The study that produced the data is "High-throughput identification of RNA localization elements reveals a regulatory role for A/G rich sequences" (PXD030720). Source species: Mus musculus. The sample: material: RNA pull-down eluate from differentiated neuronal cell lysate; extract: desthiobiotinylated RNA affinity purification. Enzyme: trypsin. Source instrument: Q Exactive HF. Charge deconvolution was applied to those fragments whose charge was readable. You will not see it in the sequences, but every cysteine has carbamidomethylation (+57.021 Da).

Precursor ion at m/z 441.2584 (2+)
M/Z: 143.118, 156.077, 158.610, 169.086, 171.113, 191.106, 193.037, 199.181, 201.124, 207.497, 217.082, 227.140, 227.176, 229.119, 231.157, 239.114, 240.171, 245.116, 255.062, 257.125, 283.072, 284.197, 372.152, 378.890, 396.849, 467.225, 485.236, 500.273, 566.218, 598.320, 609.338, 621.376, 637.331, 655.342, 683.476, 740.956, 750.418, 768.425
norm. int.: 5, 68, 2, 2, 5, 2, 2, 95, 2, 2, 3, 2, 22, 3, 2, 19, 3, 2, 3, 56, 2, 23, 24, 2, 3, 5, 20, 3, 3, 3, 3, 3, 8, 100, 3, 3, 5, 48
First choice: ILVATDIH (0.95)
Modifications: none; Theoretical neutral mass: 880.5018 Da; Intensity explained: 73%; Bonds covered: 4 of 7; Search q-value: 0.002; Precursor neutral mass: 880.502 Da; Stretches of unproven order: V3-A4, T5-I7
Matched peaks: 143.118: internal VA-CO, 156.077: y_1, 171.113: internal VA, 199.181: a_2, 201.124: internal DI-CO, 217.082: internal TD, 227.176: b_2, 229.119: internal DI, 284.197: internal LVA, 467.225: y_4-H2O, 485.236: y_4, 637.331: y_6-H2O, 655.342: y_6, 750.418: y_7-H2O, 768.425: y_7